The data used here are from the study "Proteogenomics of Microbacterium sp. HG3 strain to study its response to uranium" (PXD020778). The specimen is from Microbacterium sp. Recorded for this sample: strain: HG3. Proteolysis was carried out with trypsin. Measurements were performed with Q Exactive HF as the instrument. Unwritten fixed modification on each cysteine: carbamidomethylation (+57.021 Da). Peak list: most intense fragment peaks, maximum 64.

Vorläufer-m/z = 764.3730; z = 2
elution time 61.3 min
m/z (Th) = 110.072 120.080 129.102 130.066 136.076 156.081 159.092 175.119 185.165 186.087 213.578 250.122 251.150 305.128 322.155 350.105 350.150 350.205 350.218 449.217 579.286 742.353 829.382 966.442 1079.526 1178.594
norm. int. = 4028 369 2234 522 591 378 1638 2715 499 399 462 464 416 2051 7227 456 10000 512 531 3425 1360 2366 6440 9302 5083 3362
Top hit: WYVIHSYAGFER
P(correct): 99%
Monoisotopic mass: 1526.7306 Da | Mass error: +0.5 ppm | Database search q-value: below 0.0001 | Observed mass: 1526.731 Da
Peak assignments:
- 110.072: H immonium
- 120.080: F immonium
- 136.076: Y immonium
- 159.092: W immonium
- 175.119: y1
- 251.150: internal IH
- 322.155: a2
- 350.150: b2
- 350.218: internal VIH
- 449.217: b3
- 579.286: y5
- 742.353: y6
- 829.382: y7
- 966.442: y8
- 1079.526: y9
- 1178.594: y10